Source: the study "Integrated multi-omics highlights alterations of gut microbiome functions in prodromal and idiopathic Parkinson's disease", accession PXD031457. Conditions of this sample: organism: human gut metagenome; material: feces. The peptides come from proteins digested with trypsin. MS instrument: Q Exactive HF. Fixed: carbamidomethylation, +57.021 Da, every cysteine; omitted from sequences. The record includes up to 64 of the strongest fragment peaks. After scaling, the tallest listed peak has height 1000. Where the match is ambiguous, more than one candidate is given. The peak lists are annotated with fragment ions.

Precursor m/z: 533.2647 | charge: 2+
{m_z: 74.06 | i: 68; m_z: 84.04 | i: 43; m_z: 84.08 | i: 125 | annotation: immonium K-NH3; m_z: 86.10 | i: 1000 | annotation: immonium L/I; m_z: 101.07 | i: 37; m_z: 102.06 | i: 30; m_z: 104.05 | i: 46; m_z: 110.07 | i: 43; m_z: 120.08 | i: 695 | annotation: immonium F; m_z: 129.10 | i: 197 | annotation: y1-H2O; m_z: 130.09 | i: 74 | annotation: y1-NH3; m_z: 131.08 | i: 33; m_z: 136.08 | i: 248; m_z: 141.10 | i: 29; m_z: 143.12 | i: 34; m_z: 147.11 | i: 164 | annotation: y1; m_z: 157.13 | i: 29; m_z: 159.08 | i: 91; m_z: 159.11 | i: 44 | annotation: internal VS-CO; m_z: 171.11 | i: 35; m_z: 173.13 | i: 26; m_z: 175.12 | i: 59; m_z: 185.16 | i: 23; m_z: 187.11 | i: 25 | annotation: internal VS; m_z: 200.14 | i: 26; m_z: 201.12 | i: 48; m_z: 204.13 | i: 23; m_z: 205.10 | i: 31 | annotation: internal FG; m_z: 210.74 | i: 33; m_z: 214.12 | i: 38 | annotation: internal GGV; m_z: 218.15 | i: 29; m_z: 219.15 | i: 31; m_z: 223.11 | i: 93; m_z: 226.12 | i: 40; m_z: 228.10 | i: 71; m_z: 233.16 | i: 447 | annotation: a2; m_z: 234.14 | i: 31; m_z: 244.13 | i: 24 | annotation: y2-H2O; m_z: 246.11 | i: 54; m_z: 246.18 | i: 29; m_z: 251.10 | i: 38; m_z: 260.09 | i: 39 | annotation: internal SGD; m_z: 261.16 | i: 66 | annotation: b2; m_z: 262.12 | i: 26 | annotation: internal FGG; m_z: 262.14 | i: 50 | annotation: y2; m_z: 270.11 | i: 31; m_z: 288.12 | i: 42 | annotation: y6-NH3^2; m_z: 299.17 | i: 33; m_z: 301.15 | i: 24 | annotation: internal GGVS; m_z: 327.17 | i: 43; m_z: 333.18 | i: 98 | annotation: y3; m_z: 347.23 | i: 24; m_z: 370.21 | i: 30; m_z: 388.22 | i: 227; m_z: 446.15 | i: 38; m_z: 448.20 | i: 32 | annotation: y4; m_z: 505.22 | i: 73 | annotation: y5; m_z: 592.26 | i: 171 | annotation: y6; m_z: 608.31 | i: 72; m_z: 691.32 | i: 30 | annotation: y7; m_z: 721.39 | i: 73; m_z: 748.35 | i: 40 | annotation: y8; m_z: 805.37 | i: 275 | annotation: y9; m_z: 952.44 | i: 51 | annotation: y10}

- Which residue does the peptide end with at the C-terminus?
  K (lysine).

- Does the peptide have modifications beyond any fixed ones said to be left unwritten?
  No reportable modification.

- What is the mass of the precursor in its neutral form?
  1064.515 Da = 2 × (m/z − 1.00728).

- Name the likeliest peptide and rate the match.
  LFGGVSGDADK - 99%

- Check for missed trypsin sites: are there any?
  Count: 0.

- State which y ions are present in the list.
  y1, y2, y3, y4, y5, y6, y7, y8, y9 and y10.

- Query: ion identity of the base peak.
  The peak at m/z 86.10 is the ion immonium L/I, which here means the immonium ion of leucine or isoleucine.